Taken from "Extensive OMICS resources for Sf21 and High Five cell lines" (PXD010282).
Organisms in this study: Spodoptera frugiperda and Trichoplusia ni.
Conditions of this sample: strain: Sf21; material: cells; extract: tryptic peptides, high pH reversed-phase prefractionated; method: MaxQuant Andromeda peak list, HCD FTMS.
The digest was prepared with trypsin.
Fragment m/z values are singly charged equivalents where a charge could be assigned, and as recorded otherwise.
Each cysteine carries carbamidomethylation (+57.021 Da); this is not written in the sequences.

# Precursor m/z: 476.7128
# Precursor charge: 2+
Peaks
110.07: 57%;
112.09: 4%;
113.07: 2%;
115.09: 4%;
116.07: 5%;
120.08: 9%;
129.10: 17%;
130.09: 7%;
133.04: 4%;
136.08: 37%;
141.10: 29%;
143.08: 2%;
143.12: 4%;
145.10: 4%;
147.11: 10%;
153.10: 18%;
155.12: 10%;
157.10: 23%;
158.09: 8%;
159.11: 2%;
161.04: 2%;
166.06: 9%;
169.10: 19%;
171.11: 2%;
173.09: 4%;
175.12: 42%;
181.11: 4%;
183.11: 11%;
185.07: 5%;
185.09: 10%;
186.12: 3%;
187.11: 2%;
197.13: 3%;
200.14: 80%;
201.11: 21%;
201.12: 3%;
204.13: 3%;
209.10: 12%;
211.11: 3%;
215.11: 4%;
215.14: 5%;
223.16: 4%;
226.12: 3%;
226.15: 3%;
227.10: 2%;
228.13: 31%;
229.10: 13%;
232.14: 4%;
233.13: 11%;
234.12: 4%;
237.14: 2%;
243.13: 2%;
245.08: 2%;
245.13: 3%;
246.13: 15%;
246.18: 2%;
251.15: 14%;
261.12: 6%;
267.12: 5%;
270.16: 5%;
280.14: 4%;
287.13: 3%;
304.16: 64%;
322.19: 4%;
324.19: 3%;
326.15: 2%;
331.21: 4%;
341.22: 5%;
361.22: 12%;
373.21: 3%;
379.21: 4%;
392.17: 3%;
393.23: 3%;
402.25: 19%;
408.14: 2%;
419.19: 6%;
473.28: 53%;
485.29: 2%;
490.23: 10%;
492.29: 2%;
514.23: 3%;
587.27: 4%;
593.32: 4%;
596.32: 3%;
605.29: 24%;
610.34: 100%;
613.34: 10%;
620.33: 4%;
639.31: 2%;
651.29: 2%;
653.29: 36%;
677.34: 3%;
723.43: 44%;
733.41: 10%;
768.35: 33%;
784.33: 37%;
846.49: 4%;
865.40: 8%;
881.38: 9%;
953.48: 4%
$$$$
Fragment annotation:
- imm R-17, 112.09
- imm Y, 136.08
- a2, 141.10
- y1-17, 158.09
- b2, 169.10
- y1, 175.12
- y2-17, 287.13
- y2, 304.16
- int. PMY, 392.17
- y3, 419.19
- y4, 490.23
- y5, 653.29
- y6, 784.33
- y7, 881.38
Candidate: APMYADER
ID confidence: firm, 99%
Precursor error: -1.0 ppm; Share of listed intensity explained: 26%; Bonds covered: 7 of 7; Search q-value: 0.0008; Residues the ladder does not order: none